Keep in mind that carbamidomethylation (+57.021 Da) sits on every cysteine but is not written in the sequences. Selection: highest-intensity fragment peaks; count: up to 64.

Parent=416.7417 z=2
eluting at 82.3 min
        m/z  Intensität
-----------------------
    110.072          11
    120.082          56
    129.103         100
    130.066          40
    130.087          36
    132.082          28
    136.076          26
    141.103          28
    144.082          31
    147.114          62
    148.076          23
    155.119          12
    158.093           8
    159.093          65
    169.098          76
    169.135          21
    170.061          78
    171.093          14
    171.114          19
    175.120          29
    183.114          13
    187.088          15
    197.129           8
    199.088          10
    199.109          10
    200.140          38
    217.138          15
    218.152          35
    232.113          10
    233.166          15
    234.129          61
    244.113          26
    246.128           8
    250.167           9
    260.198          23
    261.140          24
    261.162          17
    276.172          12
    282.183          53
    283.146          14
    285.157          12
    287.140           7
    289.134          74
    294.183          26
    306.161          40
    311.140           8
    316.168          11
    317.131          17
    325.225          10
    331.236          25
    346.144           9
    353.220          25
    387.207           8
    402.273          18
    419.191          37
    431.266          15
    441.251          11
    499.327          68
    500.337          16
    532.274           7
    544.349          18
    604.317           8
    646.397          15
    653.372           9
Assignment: WFPALAK (99%)
Modified residues: none; Elemental formula: C43H61N9O8; Calculated monoisotopic mass: 831.4643 Da; Intensity explained: 39%; Backbone bonds with an ion: 6 of 6; Protein: Cation-transporting ATPase (CAALFM_C202490CA, A0A1D8PGL4); Position in protein: 1313-1319; Organism: Candida albicans; Neutral mass: 831.469 Da; Residues whose order the peaks leave open: none
Identified fragments: 120.082 imm(F); 129.103 y1-H2O; 130.087 y1-NH3; 147.114 y1; 159.093 imm(W); 200.140 y2-H2O; 218.152 y2; 250.167 y5²⁺; 282.183 PAL internal; 306.161 a2; 316.168 FPA internal; 331.236 y3; 353.220 PALA internal; 402.273 y4; 499.327 y5; 646.397 y6

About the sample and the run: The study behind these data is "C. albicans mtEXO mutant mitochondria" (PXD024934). The biological material was derived from Candida albicans. Sample details: material: isolated mitochondria; extract: FASP trypsin digest. The sample was digested using trypsin. Instrument used: LTQ Orbitrap Elite. Fragmentation used: HCD.